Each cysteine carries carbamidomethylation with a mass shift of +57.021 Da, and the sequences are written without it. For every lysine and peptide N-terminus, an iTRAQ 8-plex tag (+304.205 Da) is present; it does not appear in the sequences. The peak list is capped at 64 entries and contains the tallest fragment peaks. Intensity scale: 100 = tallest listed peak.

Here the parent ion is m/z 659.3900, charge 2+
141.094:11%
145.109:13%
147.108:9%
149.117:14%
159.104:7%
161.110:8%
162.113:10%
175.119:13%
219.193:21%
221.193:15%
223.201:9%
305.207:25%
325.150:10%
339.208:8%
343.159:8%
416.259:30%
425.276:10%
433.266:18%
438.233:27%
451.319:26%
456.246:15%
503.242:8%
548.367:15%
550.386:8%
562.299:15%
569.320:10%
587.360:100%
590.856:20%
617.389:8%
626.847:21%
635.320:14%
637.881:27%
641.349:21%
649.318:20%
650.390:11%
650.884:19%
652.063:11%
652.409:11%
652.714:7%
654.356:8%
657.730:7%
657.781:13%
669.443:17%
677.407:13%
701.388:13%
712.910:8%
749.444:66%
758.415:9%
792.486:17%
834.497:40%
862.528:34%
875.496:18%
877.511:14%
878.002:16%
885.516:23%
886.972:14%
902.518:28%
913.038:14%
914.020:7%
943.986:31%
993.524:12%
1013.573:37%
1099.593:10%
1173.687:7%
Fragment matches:
175.119 → y1
416.259 → y3
433.266 → b1
617.389 → b3
650.390 → p-H2O++
650.884 → p-NH3++
701.388 → y6
885.516 → y8
902.518 → b6
Likeliest peptide: QAIAVDLQR
Posterior probability: 90%
PTMs: only the fixed ones
Formula: C50[13C]7H100N17[15N]O17
Mass error: -4.9 ppm
Share of listed intensity explained: 14%
Bonds covered: 4 of 8
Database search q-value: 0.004
From protein: Aminotransferase class I/classII large domain-containing protein (PHATRDRAFT_bd870, B7S3W8)
Position in protein: 138-146
Organism: Phaeodactylum tricornutum
Neutral mass: 1316.765 Da
Stretches of unproven order: A2-I3, A4-D6, L7-Q8

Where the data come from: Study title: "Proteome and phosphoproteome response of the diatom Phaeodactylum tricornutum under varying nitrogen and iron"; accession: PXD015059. The sample originates from Phaeodactylum tricornutum. The sample: material: cells. enzyme=trypsin. Spectrometer: LTQ Orbitrap Velos.